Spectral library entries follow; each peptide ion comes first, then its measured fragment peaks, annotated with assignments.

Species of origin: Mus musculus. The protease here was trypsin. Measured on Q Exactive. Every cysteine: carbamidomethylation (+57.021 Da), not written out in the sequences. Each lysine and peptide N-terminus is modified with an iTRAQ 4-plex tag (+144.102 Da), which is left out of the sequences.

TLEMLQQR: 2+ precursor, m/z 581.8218
101.071|56 (imm Q)
110.071|173
120.081|94
136.076|201
145.108|270 (cleaved tag)
155.081|58
158.092|99 (y1-NH3+)
159.092|44
161.104|116
163.118|157
174.135|47
175.119|421 (y1+)
181.097|46
202.130|107
208.108|49
212.103|74
218.161|165 (a1+)
228.183|74
246.157|171 (b1+)
286.151|102 (y2-NH3+)
287.219|63
288.203|104
291.215|644
303.177|59 (y2+)
315.214|72
331.176|61
357.207|58
359.241|55 (b2+)
378.246|64
388.268|280
390.282|112
397.180|48
402.247|68
415.729|82
430.242|235
431.237|84 (y3+)
464.224|68
475.223|44
480.252|45
488.284|187 (b3+)
501.316|67
543.328|53
544.321|126 (y4+)
546.262|47
615.358|65
619.324|180 (b4+)
619.389|80
675.360|258 (y5+)
686.397|79
713.407|84
732.340|64
732.409|63 (b5+)
732.470|70
803.380|52
804.402|223 (y6+)
830.451|57
847.507|55
917.487|382 (y7+)
959.491|61
974.505|73
1000.521|53
1017.602|105
1018.533|999
1064.494|74
ID confidence: very strong

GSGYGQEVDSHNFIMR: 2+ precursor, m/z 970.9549
110.071|322 (imm H)
120.081|93 (imm F)
126.055|108
133.043|84
136.075|177 (imm Y)
138.055|298
145.108|381 (cleaved tag)
158.092|137 (y1-NH3+)
163.119|148
174.135|318 (a1+)
175.119|652 (y1+)
185.711|89
202.130|252 (b1+)
205.474|80
225.098|149 (internal SH)
234.124|113
237.076|80
252.109|131 (internal HN)
256.607|79
258.193|100
261.168|143 (a2+)
289.133|173 (y2-NH3+)
289.164|349 (b2+)
291.214|445
306.160|199 (y2+)
315.128|108 (internal GQE)
339.140|158 (internal SHN)
346.184|646 (b3+)
378.247|140
381.167|89
419.245|133 (y3+)
454.167|112 (internal DSHN)
476.504|87
481.253|821 (a4+)
486.209|173 (internal SHNF)
509.246|523 (b4+)
538.278|146 (a5+)
546.263|177
553.236|109
566.267|360 (b5+)
566.312|220 (y4+)
583.295|214
596.347|104
599.292|145
601.240|132
663.327|122 (y5-NH3+)
678.300|90
680.354|168 (y5+)
688.306|165 (b12++)
694.327|373 (b6+)
758.360|231
806.347|96 (b7-NH3+)
817.416|115 (y6+)
823.370|288 (b7+)
904.446|999 (y7+)
922.440|95 (b8+)
924.418|84
929.043|98
963.395|107
964.388|133
1019.471|247 (y8+)
1037.465|214 (b9+)
1118.543|130 (y9+)
1432.656|122 (y12+)
ID confidence: very strong

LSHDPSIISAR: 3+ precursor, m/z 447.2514
110.071|999 (imm H)
120.081|188
136.076|396
145.108|661 (cleaved tag)
149.045|158
157.097|123
158.092|233 (y1-NH3+)
163.118|277
173.128|182
175.119|764 (y1+)
185.092|125
195.159|120
201.124|116
207.113|81
209.156|118
227.649|595
228.182|143
229.129|81 (y2-NH3+)
230.198|85 (a1+)
232.141|162
241.646|221 (b3++)
258.194|162 (b1+)
263.167|110
275.185|147
291.215|887
299.159|339 (b4++)
301.200|171
302.154|186
316.161|133 (y3-NH3+)
316.224|82
326.983|82
333.188|186 (y3+)
338.183|79
341.017|89
343.015|431
345.225|149 (b2+)
348.236|225
361.026|423
362.253|173
382.196|99 (b6-H2O++)
383.218|144
388.267|86
390.209|130
390.283|101
402.247|116
404.298|119
415.291|107
449.287|95
454.289|100 (a3+)
466.241|227
482.284|80 (b3+)
489.278|173
508.252|101
559.356|208 (y5+)
567.253|179
597.313|387 (b4+)
603.300|135
621.373|94
623.279|281
643.334|80
646.388|351 (y6+)
743.442|226 (y7+)
748.454|144
750.413|215
ID confidence: very strong

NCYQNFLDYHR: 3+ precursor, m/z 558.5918
101.071|126 (imm Q)
110.071|251 (imm H)
120.081|974 (imm F)
136.076|677 (imm Y)
145.108|181 (cleaved tag)
158.093|95 (y1-NH3+)
159.092|209
175.119|871 (y1+)
226.082|103
232.141|129
242.114|122
252.146|106
259.152|255 (b1+)
277.629|228
291.215|260
295.151|151 (y2-NH3+)
301.130|123 (internal YH)
312.178|239 (y2+)
325.151|100
328.129|112
345.225|112
348.203|104
369.199|87
382.172|283
391.188|147 (a2+)
392.263|301
400.183|121
416.157|81 (internal DYH)
416.262|173
417.222|92
419.183|809 (b2+)
445.258|205
458.214|100 (y3-NH3+)
459.269|85
461.248|91
475.241|999 (y3+)
482.284|130
491.238|185
505.348|231
546.265|102
554.252|278 (a3+)
573.242|114 (y4-NH3+)
581.352|131
582.247|642 (b3+)
590.269|988 (y4+)
599.274|332
618.432|270
675.307|102
682.312|80 (a4+)
700.400|309
703.353|626 (y5+)
710.306|499 (b4+)
712.392|118
713.337|77
758.346|87
771.438|132
774.522|119
776.356|78
807.322|115 (b5-NH3+)
824.349|564 (b5+)
850.421|181 (y6+)
884.522|124
964.465|129 (y7+)
971.550|411
ID confidence: very strong

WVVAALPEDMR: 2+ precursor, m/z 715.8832
102.055|178 (imm E)
110.071|65
120.081|617
129.066|71
133.043|64
136.076|242
145.108|336 (cleaved tag)
159.092|84 (imm W)
175.119|318 (y1+)
178.209|69
201.123|533
228.183|66
229.118|679
231.113|87
232.076|86
240.098|262
249.123|241
258.108|68
259.107|74
277.118|370
289.133|95 (y2-NH3+)
291.215|999
306.159|646 (y2+)
310.177|111
312.155|127
331.189|302 (b1+)
339.166|90
342.129|97 (internal PED)
362.252|261
376.187|77
383.230|70
388.150|68
404.299|309
405.228|197
418.221|150
430.258|166 (b2+)
461.320|82
472.326|79
491.331|338
529.327|115 (b3+)
531.305|145
548.353|210
562.369|212
600.362|135 (b4+)
630.253|90 (y5-NH3+)
647.282|90 (y5+)
660.349|180
661.436|84
671.402|93 (b5+)
722.400|179
723.402|196
789.392|105
793.436|127
794.438|148
795.437|148
831.404|73 (y7+)
902.438|119 (y8+)
917.450|91
925.484|100
926.480|133
1001.508|194 (y9+)
1100.574|142 (y10+)
1202.587|74
1286.658|158
ID confidence: very strong

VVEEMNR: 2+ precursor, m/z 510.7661
104.053|57 (imm M)
110.071|103
112.087|59 (imm R-NH3)
145.108|460 (cleaved tag)
158.093|112 (y1-NH3+)
163.118|38
171.149|31
175.119|527 (y1+)
195.158|31
199.145|42
201.124|28 (internal VE-CO)
209.157|47
212.103|31
216.183|175 (a1+)
229.118|59 (internal VE)
238.082|29
244.178|232 (b1+)
246.091|39 (internal MN)
255.109|93
259.093|51 (internal EE)
272.136|166 (y2-NH3+)
289.160|42 (y2+)
291.215|151
317.683|34
325.699|64
328.187|43
330.691|63
338.223|29
339.696|136
343.246|79 (b2+)
352.221|41
358.161|93 (internal VEE)
372.747|67
382.234|46
383.203|34
386.149|72
387.198|50
391.219|81
392.725|49
402.247|31
403.176|97 (y3-NH3+)
405.216|66
410.227|36
420.203|222 (y3+)
427.254|35
447.235|72
457.229|62
472.290|153 (b3+)
502.254|36 (parent-NH3++)
532.218|38 (y4-NH3+)
549.246|255 (y4+)
573.337|30 (a4+)
601.333|227 (b4+)
660.277|51 (y5-H2O+)
661.264|34 (y5-NH3+)
678.289|281 (y5+)
692.915|36
732.375|34 (b5+)
744.487|40
746.381|63
760.332|54 (y6-NH3+)
777.357|780 (y6+)
859.401|68
876.425|999
ID confidence: very strong